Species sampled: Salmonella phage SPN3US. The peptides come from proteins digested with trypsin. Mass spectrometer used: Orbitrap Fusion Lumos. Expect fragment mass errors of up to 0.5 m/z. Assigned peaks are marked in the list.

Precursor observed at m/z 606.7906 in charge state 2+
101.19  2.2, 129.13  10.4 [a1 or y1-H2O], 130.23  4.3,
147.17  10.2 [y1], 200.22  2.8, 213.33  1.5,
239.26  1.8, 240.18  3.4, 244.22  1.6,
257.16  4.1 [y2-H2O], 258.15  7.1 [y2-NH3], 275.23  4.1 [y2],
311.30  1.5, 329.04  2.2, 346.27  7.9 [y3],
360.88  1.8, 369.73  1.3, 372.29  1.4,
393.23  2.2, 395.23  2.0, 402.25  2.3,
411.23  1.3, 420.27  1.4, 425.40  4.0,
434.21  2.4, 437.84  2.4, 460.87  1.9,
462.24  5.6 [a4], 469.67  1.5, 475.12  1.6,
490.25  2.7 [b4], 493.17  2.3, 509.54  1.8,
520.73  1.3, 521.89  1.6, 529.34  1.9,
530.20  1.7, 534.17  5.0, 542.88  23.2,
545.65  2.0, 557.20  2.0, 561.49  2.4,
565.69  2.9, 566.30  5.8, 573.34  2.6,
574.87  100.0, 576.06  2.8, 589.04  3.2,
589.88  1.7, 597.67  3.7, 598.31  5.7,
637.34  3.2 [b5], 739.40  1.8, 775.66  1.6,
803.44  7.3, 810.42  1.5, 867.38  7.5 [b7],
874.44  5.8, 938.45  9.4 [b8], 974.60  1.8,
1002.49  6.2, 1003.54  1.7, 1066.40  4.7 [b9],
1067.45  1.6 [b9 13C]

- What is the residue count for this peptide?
  Residue count: 10.

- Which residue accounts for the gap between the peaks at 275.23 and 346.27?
  The gap is 71.04, which matches alanine (A), residue mass 71.04.

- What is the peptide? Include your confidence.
  - RSM[+15.9949]VM[+15.9949]TEAQK, probability 99%